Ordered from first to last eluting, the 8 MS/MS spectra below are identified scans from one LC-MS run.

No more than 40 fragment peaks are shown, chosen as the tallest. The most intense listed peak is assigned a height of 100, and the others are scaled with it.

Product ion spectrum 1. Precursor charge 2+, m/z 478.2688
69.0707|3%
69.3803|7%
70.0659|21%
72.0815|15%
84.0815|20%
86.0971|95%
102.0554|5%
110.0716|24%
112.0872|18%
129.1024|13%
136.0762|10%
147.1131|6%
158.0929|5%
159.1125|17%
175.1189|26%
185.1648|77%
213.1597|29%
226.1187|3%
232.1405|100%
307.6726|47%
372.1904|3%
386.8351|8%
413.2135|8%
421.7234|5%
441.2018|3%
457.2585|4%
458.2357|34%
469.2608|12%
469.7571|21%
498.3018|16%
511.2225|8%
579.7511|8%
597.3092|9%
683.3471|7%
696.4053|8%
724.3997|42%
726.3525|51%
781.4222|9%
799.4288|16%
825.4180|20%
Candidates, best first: {"IVERPEGR": "very high, 99%"}
Precursor error: -1.7 ppm; Measured neutral mass: 954.523 Da
Peak assignments:
69.0707|3% <?>
69.3803|7% <?>
70.0659|21% <imm(P)>
72.0815|15% <imm(V)>
84.0815|20% <?>
86.0971|95% <imm(L/I)>
102.0554|5% <imm(E)>
110.0716|24% <?>
112.0872|18% <imm(R-NH3)>
129.1024|13% <?>
136.0762|10% <?>
147.1131|6% <?>
158.0929|5% <y1-NH3>
159.1125|17% <?>
175.1189|26% <y1>
185.1648|77% <a2>
213.1597|29% <b2>
226.1187|3% <?>
232.1405|100% <y2>
307.6726|47% <y5 2+>
372.1904|3% <y6 2+>
386.8351|8% <?>
413.2135|8% <y7-NH3 2+>
421.7234|5% <y7 2+>
441.2018|3% <?>
457.2585|4% <?>
458.2357|34% <y4>
469.2608|12% <p-H2O 2+>
469.7571|21% <p-NH3 2+>
498.3018|16% <b4>
511.2225|8% <?>
579.7511|8% <?>
597.3092|9% <y5-NH3>
683.3471|7% <?>
696.4053|8% <a6>
724.3997|42% <b6>
726.3525|51% <y6-NH3>
781.4222|9% <b7>
799.4288|16% <?>
825.4180|20% <y7-NH3>

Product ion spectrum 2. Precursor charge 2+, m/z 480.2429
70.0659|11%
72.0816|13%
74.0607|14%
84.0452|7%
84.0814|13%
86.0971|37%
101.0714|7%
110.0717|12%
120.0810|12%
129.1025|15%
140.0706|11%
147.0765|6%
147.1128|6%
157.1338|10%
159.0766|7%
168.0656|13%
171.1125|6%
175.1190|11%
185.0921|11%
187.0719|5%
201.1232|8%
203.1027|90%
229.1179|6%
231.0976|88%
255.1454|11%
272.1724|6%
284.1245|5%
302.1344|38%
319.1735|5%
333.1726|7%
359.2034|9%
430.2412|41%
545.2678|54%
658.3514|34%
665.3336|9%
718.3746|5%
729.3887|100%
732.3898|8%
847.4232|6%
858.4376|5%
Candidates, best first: {"TEALDASPR": "very high, 99%"}
Precursor error: -0.8 ppm; Measured neutral mass: 958.471 Da
Peak assignments:
70.0659|11% <imm(P)>
72.0816|13% <?>
74.0607|14% <a1>
84.0452|7% <imm(E-H2O)>
84.0814|13% <?>
86.0971|37% <imm(L/I)>
101.0714|7% <?>
110.0717|12% <?>
120.0810|12% <?>
129.1025|15% <?>
140.0706|11% <?>
147.0765|6% <?>
147.1128|6% <?>
157.1338|10% <?>
159.0766|7% <AS internal>
168.0656|13% <?>
171.1125|6% <?>
175.1190|11% <y1>
185.0921|11% <SP internal>
187.0719|5% <DA internal>
201.1232|8% <LD-CO internal>
203.1027|90% <a2>
229.1179|6% <LD internal>
231.0976|88% <b2>
255.1454|11% <y2-NH3>
272.1724|6% <y2>
284.1245|5% <b3-H2O>
302.1344|38% <b3>
319.1735|5% <?>
333.1726|7% <?>
359.2034|9% <y3>
430.2412|41% <y4>
545.2678|54% <y5>
658.3514|34% <y6>
665.3336|9% <?>
718.3746|5% <?>
729.3887|100% <y7>
732.3898|8% <?>
847.4232|6% <?>
858.4376|5% <y8>

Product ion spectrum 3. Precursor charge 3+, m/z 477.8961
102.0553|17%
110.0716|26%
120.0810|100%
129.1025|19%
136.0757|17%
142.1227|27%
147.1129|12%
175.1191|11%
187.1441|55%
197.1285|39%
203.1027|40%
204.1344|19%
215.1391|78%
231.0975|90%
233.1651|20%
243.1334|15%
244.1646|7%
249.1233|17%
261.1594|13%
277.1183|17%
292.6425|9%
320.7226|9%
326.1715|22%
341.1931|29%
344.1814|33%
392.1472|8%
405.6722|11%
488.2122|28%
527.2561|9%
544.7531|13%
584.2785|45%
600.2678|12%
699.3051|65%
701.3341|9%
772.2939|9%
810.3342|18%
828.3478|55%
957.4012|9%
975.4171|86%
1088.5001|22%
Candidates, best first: {"ITEIFEDGGEHGK": "very high, 99%"}
Precursor error: -0.9 ppm; Measured neutral mass: 1430.666 Da
Peak assignments:
102.0553|17% <imm(E)>
110.0716|26% <imm(H)>
120.0810|100% <imm(F)>
129.1025|19% <y1-H2O>
136.0757|17% <?>
142.1227|27% <?>
147.1129|12% <y1>
175.1191|11% <?>
187.1441|55% <a2>
197.1285|39% <b2-H2O>
203.1027|40% <TE-CO internal>
204.1344|19% <y2>
215.1391|78% <b2>
231.0975|90% <TE internal>
233.1651|20% <IF-CO internal>
243.1334|15% <EI internal>
244.1646|7% <?>
249.1233|17% <FE-CO internal>
261.1594|13% <IF internal>
277.1183|17% <FE internal>
292.6425|9% <y6 2+>
320.7226|9% <?>
326.1715|22% <b3-H2O>
341.1931|29% <y3>
344.1814|33% <b3>
392.1472|8% <FED internal>
405.6722|11% <y8-H2O 2+>
488.2122|28% <y9 2+>
527.2561|9% <y5>
544.7531|13% <y10 2+>
584.2785|45% <y6>
600.2678|12% <y11-H2O 2+>
699.3051|65% <y7>
701.3341|9% <?>
772.2939|9% <?>
810.3342|18% <y8-H2O>
828.3478|55% <y8>
957.4012|9% <y9-H2O>
975.4171|86% <y9>
1088.5001|22% <y10>

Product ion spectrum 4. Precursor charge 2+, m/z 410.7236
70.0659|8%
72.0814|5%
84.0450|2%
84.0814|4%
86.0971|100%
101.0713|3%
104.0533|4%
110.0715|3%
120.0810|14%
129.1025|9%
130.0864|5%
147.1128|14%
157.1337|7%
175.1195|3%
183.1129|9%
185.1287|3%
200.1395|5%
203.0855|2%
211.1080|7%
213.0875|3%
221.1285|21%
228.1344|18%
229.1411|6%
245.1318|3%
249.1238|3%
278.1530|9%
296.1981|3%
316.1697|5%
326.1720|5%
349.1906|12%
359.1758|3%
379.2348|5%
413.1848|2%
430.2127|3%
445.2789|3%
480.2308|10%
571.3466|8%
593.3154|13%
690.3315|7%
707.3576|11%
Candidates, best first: {"LNLMAMK": "very high, 99%"}
Precursor error: -2.5 ppm; Measured neutral mass: 819.433 Da
Peak assignments:
70.0659|8% <?>
72.0814|5% <?>
84.0450|2% <?>
84.0814|4% <imm(K-NH3)>
86.0971|100% <imm(L/I)>
101.0713|3% <?>
104.0533|4% <imm(M)>
110.0715|3% <?>
120.0810|14% <?>
129.1025|9% <y1-H2O>
130.0864|5% <y1-NH3>
147.1128|14% <y1>
157.1337|7% <?>
175.1195|3% <?>
183.1129|9% <?>
185.1287|3% <?>
200.1395|5% <a2>
203.0855|2% <MA internal>
211.1080|7% <b2-NH3>
213.0875|3% <?>
221.1285|21% <?>
228.1344|18% <b2>
229.1411|6% <?>
245.1318|3% <LM internal>
249.1238|3% <?>
278.1530|9% <y2>
296.1981|3% <?>
316.1697|5% <LMA internal>
326.1720|5% <?>
349.1906|12% <y3>
359.1758|3% <NLM internal>
379.2348|5% <?>
413.1848|2% <?>
430.2127|3% <NLMA internal>
445.2789|3% <?>
480.2308|10% <y4>
571.3466|8% <?>
593.3154|13% <y5>
690.3315|7% <y6-NH3>
707.3576|11% <y6>

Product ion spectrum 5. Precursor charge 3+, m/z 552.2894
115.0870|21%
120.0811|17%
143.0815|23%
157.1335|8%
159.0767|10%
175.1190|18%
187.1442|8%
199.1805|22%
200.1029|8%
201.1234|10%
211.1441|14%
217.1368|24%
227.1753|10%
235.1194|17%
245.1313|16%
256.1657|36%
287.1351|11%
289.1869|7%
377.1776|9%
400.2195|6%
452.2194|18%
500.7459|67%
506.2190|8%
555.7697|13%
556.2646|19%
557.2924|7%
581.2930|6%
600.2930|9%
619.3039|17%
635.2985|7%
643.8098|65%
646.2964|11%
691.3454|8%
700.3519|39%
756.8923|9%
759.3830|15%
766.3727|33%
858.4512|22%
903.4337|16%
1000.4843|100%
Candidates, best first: {"AALLSAQPHFLESDR": "very high, 99%"}
Precursor error: -0.7 ppm; Measured neutral mass: 1653.846 Da
Peak assignments:
115.0870|21% <a2>
120.0811|17% <imm(F)>
143.0815|23% <b2>
157.1335|8% <?>
159.0767|10% <SA internal>
175.1190|18% <y1>
187.1442|8% <?>
199.1805|22% <LL-CO internal>
200.1029|8% <AQ internal>
201.1234|10% <LS internal>
211.1441|14% <?>
217.1368|24% <?>
227.1753|10% <LL internal>
235.1194|17% <PH internal>
245.1313|16% <?>
256.1657|36% <b3>
287.1351|11% <SAQ internal>
289.1869|7% <?>
377.1776|9% <y3>
400.2195|6% <LSAQ internal>
452.2194|18% <y7 2+>
500.7459|67% <y8 2+>
506.2190|8% <y4>
555.7697|13% <y9-H2O 2+>
556.2646|19% <y9-NH3 2+>
557.2924|7% <?>
581.2930|6% <?>
600.2930|9% <y10 2+>
619.3039|17% <y5>
635.2985|7% <y11-NH3 2+>
643.8098|65% <y11 2+>
646.2964|11% <?>
691.3454|8% <y12-H2O 2+>
700.3519|39% <y12 2+>
756.8923|9% <y13 2+>
759.3830|15% <?>
766.3727|33% <y6>
858.4512|22% <?>
903.4337|16% <y7>
1000.4843|100% <y8>

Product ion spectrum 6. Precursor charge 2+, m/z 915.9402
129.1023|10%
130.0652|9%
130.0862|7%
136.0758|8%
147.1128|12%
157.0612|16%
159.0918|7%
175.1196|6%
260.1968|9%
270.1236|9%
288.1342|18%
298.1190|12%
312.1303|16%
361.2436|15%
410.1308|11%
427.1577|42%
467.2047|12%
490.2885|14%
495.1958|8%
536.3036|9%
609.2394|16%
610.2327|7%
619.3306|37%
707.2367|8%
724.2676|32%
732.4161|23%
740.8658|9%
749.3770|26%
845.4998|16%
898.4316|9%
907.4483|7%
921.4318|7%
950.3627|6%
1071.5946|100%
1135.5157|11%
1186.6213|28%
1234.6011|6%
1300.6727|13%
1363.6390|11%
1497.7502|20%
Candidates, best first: {"EWGTGNDPELIEETLK": "very high, 99%"}
Precursor error: -1.4 ppm; Measured neutral mass: 1829.866 Da
Peak assignments:
129.1023|10% <y1-H2O>
130.0652|9% <?>
130.0862|7% <y1-NH3>
136.0758|8% <?>
147.1128|12% <y1>
157.0612|16% <?>
159.0918|7% <imm(W)>
175.1196|6% <?>
260.1968|9% <y2>
270.1236|9% <?>
288.1342|18% <a2>
298.1190|12% <b2-H2O>
312.1303|16% <?>
361.2436|15% <y3>
410.1308|11% <?>
427.1577|42% <?>
467.2047|12% <?>
490.2885|14% <y4>
495.1958|8% <?>
536.3036|9% <y9 2+>
609.2394|16% <?>
610.2327|7% <?>
619.3306|37% <y5>
707.2367|8% <?>
724.2676|32% <?>
732.4161|23% <y6>
740.8658|9% <?>
749.3770|26% <y14-H2O 2+>
845.4998|16% <y7>
898.4316|9% <?>
907.4483|7% <?>
921.4318|7% <?>
950.3627|6% <?>
1071.5946|100% <y9>
1135.5157|11% <?>
1186.6213|28% <y10>
1234.6011|6% <?>
1300.6727|13% <y11>
1363.6390|11% <?>
1497.7502|20% <y14-H2O>

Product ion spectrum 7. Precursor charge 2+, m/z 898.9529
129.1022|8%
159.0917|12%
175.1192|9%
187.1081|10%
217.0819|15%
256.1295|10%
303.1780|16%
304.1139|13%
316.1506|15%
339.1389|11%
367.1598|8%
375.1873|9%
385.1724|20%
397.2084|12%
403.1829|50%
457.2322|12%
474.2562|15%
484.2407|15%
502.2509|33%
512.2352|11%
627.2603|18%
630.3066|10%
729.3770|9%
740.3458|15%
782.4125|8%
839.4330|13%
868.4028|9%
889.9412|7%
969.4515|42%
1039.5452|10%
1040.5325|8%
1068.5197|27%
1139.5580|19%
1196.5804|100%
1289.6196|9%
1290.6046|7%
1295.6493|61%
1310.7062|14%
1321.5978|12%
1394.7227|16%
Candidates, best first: {"VSSEVVGAVTQIDDYSK": "very high, 99%"}
Precursor error: +4.0 ppm; Measured neutral mass: 1795.891 Da
Peak assignments:
129.1022|8% <y1-H2O>
159.0917|12% <?>
175.1192|9% <?>
187.1081|10% <b2>
217.0819|15% <SE internal>
256.1295|10% <b3-H2O>
303.1780|16% <?>
304.1139|13% <SSE internal>
316.1506|15% <SEV internal>
339.1389|11% <?>
367.1598|8% <?>
375.1873|9% <a4>
385.1724|20% <b4-H2O>
397.2084|12% <y3>
403.1829|50% <b4>
457.2322|12% <?>
474.2562|15% <a5>
484.2407|15% <b5-H2O>
502.2509|33% <b5>
512.2352|11% <y4>
627.2603|18% <y5>
630.3066|10% <?>
729.3770|9% <b8>
740.3458|15% <y6>
782.4125|8% <?>
839.4330|13% <?>
868.4028|9% <y7>
889.9412|7% <p-H2O 2+>
969.4515|42% <y8>
1039.5452|10% <b11-H2O>
1040.5325|8% <b11-NH3>
1068.5197|27% <y9>
1139.5580|19% <y10>
1196.5804|100% <y11>
1289.6196|9% <?>
1290.6046|7% <?>
1295.6493|61% <y12>
1310.7062|14% <?>
1321.5978|12% <?>
1394.7227|16% <y13>
Looks chimeric with: SNHFTGLSLGPPLGDQR [z=2] - y1 175.1192, y2 303.1780, b3 339.1389, y7 782.4125, y8 839.4330, y13 1310.7062

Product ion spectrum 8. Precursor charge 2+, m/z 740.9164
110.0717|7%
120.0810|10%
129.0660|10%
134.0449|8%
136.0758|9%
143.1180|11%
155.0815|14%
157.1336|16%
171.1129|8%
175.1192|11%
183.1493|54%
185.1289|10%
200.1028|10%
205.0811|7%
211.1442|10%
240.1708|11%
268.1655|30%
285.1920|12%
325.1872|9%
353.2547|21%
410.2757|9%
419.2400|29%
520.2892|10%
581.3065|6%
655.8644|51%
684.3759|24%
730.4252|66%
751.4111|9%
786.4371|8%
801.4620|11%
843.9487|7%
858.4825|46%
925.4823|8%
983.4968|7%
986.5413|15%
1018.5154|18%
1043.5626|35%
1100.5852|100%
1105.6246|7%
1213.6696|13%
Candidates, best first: {"IGPIGGQGAPLTPFR": "very high, 99%"}
Precursor error: -1.0 ppm; Measured neutral mass: 1479.818 Da
Peak assignments:
110.0717|7% <?>
120.0810|10% <imm(F)>
129.0660|10% <GA internal>
134.0449|8% <?>
136.0758|9% <?>
143.1180|11% <a2>
155.0815|14% <GP internal>
157.1336|16% <?>
171.1129|8% <b2>
175.1192|11% <y1>
183.1493|54% <PI-CO internal>
185.1289|10% <?>
200.1028|10% <?>
205.0811|7% <?>
211.1442|10% <PI internal>
240.1708|11% <a3>
268.1655|30% <b3>
285.1920|12% <?>
325.1872|9% <GPIG internal>
353.2547|21% <?>
410.2757|9% <?>
419.2400|29% <y3>
520.2892|10% <y4>
581.3065|6% <?>
655.8644|51% <y13 2+>
684.3759|24% <y14 2+>
730.4252|66% <y6>
751.4111|9% <b9>
786.4371|8% <?>
801.4620|11% <y7>
843.9487|7% <?>
858.4825|46% <y8>
925.4823|8% <?>
983.4968|7% <?>
986.5413|15% <y9>
1018.5154|18% <?>
1043.5626|35% <y10>
1100.5852|100% <y11>
1105.6246|7% <?>
1213.6696|13% <y12>

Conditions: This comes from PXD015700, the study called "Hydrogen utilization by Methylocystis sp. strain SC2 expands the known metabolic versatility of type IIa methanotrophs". Sample species: Methylocystis hydrogenophila. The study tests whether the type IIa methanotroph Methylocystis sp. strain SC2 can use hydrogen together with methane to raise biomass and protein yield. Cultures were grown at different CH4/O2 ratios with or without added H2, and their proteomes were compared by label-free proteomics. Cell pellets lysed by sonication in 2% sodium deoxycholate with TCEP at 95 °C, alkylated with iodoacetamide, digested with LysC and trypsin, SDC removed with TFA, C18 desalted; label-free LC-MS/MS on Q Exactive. Sample details: strain: SC2; material: cells. enzyme=trypsin. Measured on Q Exactive.